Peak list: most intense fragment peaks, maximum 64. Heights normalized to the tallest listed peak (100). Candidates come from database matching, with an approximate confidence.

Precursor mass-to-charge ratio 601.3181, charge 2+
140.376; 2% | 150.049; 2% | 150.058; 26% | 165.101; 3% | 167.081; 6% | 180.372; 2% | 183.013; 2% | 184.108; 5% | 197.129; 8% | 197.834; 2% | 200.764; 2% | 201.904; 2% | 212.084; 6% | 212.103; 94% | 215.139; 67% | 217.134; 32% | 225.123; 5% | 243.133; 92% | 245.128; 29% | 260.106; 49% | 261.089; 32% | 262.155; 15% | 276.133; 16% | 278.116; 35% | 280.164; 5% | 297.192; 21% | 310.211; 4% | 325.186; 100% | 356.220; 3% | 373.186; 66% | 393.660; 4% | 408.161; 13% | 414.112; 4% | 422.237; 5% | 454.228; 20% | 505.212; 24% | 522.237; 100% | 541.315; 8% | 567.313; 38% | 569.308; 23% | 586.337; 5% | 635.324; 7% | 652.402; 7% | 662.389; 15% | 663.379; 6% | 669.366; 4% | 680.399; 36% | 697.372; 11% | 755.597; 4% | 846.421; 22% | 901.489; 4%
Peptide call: ELIPNIPFQM
Confidence in the match: 99%
Other contenders: none close
Modified residues: none
Mass error: +0.3 ppm
Share of listed intensity explained: 87%
Backbone bonds with an ion: 6 of 9
Organism: Homo sapiens
Residues whose order the peaks leave open: E1-L2, P4-N5, P7-F8
What each peak is:
140.376; 2% unassigned | 150.049; 2% unassigned | 150.058; 26% y1 | 165.101; 3% unassigned | 167.081; 6% unassigned | 180.372; 2% unassigned | 183.013; 2% unassigned | 184.108; 5% internal-PN-CO | 197.129; 8% unassigned | 197.834; 2% unassigned | 200.764; 2% unassigned | 201.904; 2% unassigned | 212.084; 6% unassigned | 212.103; 94% internal-PN | 215.139; 67% a2 | 217.134; 32% internal-PF-CO | 225.123; 5% b2-H2O | 243.133; 92% b2 | 245.128; 29% internal-PF | 260.106; 49% y2-H2O | 261.089; 32% y2-NH3 | 262.155; 15% unassigned | 276.133; 16% internal-FQ | 278.116; 35% y2 | 280.164; 5% unassigned | 297.192; 21% unassigned | 310.211; 4% unassigned | 325.186; 100% internal-IPN | 356.220; 3% b3 | 373.186; 66% internal-PFQ | 393.660; 4% unassigned | 408.161; 13% y3-NH3 | 414.112; 4% unassigned | 422.237; 5% internal-PNIP | 454.228; 20% unassigned | 505.212; 24% y4-NH3 | 522.237; 100% y4 | 541.315; 8% unassigned | 567.313; 38% b5 | 569.308; 23% internal-PNIPF | 586.337; 5% unassigned | 635.324; 7% y5 | 652.402; 7% a6 | 662.389; 15% b6-H2O | 663.379; 6% b6-NH3 | 669.366; 4% unassigned | 680.399; 36% b6 | 697.372; 11% unassigned | 755.597; 4% unassigned | 846.421; 22% y7 | 901.489; 4% unassigned

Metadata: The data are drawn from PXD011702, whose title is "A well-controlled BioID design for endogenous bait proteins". The sample comes from Homo sapiens. The sample: strain: HCT116; material: cells; treatment: doxorubicin and biotin; dose: doxorubicin 1 µM; biotin 50 µM; time: 24 h; medium: McCoy's 5A with dialyzed FBS; extract: streptavidin enrichment of biotinylated proteins. The protease here was trypsin. Instrument for these spectra: Q Exactive. These are deconvoluted peaks, so an ion of higher charge, the precursor included, can appear at its 1+ m/z.